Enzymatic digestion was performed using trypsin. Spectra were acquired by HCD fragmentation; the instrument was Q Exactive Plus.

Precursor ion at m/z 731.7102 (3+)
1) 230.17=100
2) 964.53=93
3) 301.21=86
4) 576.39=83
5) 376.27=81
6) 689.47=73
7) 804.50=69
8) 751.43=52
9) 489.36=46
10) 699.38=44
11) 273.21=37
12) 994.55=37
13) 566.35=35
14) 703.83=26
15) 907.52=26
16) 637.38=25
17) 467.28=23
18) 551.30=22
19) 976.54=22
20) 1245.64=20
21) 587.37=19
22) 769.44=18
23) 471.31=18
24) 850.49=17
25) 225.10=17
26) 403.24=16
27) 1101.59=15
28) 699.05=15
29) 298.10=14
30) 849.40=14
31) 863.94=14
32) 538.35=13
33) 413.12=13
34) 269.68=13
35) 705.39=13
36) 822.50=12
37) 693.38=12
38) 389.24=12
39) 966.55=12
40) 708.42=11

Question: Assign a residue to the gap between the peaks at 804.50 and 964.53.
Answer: The gap amounts to 160.03; the matching residue is cysteine (C) with carbamidomethylation at residue mass 160.03.

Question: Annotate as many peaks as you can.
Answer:
376.27	y1 +K[TMT6plex]
489.36	y2 +L
576.39	y3 +S
689.47	y4 +L
804.50	y5 +D
964.53	y6 +C[Carbamidomethyl]
1101.59	y7 +H
551.30	y7 2+
1245.64	y9 +GS
301.21	b1 +[TMT6plex]-A
849.40	b6
467.28	b3-H3PO4
566.35	b4-H3PO4
637.38	b5-H3PO4
751.43	b6-H3PO4
850.49	b7-H3PO4
907.52	b8-H3PO4
994.55	b9-H3PO4
703.83	b12-H3PO4 2+
273.21	a1
699.05	precursor-H3PO4 3+
225.10	int. SH
298.10	int. HC[Carbamidomethyl]
413.12	int. HC[Carbamidomethyl]D
230.17	tag ion

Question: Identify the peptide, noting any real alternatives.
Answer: [TMT6plex]-APS[Phospho]VANVGSHC[Carbamidomethyl]DLSLK[TMT6plex], 99%